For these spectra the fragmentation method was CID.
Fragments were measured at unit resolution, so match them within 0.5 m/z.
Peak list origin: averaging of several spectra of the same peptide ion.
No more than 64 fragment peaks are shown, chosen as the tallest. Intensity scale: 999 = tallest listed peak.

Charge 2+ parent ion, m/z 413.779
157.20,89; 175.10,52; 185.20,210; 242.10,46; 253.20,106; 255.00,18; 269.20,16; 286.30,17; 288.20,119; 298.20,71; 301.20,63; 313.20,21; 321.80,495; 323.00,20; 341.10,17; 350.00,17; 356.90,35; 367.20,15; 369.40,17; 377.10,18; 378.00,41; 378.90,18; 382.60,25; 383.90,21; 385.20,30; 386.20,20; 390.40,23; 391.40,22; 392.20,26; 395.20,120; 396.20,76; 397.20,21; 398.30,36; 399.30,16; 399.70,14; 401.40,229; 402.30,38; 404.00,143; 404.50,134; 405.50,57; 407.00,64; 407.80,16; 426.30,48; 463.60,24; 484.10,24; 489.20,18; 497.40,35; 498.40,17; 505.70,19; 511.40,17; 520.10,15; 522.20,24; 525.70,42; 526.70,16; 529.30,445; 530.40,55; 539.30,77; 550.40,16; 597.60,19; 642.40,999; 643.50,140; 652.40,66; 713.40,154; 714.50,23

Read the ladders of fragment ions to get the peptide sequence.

Converting the precursor at m/z 413.779 (2+) to neutral mass gives 825.543 Da.

y ions: C-terminus first, starting mass water plus a proton (19.018):
y1 175.10: +156.08 = R
y2 288.20: +113.10 = L/I
y3 401.40: +113.20 = L/I
y4 529.30: +127.90 = K/Q
y5 642.40: +113.10 = L/I
y6 713.40: +71.00 = A
Gap between the last y ion and the whole peptide (MH+): 113.15 = L/I

b series, read from the N-terminus, beginning at a proton (1.007):
b2 185.20: +184.19 = a mass that would fit A + L/I, or P + S
b3 298.20: +113.00 = L/I
b4 426.30: +128.10 = K/Q
b5 539.30: +113.00 = L/I
b6 652.40: +113.10 = L/I
How far from the last b ion to MH+ minus water? 156.14 = R

The spectrum matches IAIQILR, whose calculated mass is 825.544 Da. Caveat: nothing in these steps tells L from I or K from Q.

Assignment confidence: very high
Ions assigned:
157.20 → a2
175.10 → y1
185.20 → b2
288.20 → y2
298.20 → b3
321.80 → y5++
398.30 → a4
401.40 → y3
402.30 → y3 13C
426.30 → b4
529.30 → y4
530.40 → y4 13C
539.30 → b5
642.40 → y5
643.50 → y5 13C
652.40 → b6
713.40 → y6
714.50 → y6 13C